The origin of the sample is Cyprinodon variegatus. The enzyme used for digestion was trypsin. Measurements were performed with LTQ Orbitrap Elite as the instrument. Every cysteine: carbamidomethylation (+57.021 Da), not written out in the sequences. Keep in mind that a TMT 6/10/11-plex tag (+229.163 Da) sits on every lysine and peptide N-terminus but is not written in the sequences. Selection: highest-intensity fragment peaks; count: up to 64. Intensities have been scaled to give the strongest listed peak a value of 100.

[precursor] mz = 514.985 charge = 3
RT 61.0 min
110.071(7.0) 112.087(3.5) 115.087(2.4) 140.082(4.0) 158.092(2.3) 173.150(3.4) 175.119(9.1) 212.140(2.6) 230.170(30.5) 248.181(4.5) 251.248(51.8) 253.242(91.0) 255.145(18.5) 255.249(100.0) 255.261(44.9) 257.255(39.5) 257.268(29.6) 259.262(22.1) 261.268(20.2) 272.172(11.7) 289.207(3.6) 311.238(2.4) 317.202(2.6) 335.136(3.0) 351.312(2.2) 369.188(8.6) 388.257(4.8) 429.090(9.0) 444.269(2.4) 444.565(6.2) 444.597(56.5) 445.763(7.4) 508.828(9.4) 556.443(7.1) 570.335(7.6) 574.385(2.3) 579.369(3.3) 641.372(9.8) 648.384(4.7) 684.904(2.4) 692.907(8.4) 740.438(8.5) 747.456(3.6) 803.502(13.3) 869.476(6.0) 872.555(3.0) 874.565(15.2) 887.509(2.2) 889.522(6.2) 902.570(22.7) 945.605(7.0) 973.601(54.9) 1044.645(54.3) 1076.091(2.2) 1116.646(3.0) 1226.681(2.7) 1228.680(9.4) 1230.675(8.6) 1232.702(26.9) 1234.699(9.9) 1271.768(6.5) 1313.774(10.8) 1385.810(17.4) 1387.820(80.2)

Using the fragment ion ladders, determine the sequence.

The precursor's neutral mass is 1541.933 Da, given m/z 514.985 and charge 3+.

The y series is read from the C-terminus and starts from water plus a proton (19.018):
y1 175.119: +156.101 = R
y2 272.172: +97.053 = P
y ion 570.335: +298.163 = an unread stretch
y ion 641.372: +71.037 = A
y ion 740.438: +99.066 = V
y ion 869.476: +129.038 = E
Subtracting the last y ion from MH+: 673.46 = a gap consistent with K(+229.16) + S, after taking off the terminal +229.16

Stepping through the b ions from the N-terminus, beginning from a proton (1.007):
b1 317.202: +316.195 = S with the terminal +229.16
b3 803.502: +486.300 = a gap consistent with E + K(+229.16)
b4 902.570: +99.068 = V
b5 973.601: +71.031 = A
b6 1044.645: +71.044 = A
b8 1271.768: +227.123 = a gap consistent with A + R, or L/I + N, or Q + V
From the final b ion to the full peptide (MH+, water subtracted): 253.16 = a gap consistent with P + R

The complement of y 869.476 lies 357.27 from b 317.202: K(+229.16)

Sequence with mass gaps: SKEVAA[227.123]PR.

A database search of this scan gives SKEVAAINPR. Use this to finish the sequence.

IN weighs 227.127, for the gap of 227.123.
The peptide's calculated mass is 1541.930 Da.

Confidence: 99%
Peak assignments: 112.087 Imm-R-NH3, 158.092 y1-NH3, 175.119 y1, 230.170 whole tag, 255.145 y2-NH3, 272.172 y2, 289.207 a1, 317.202 b1, 369.188 y3-NH3, 570.335 y5, 579.369 b7++, 641.372 y6, 740.438 y7, 803.502 b3, 869.476 y8, 902.570 b4, 973.601 b5, 1044.645 b6, 1271.768 b8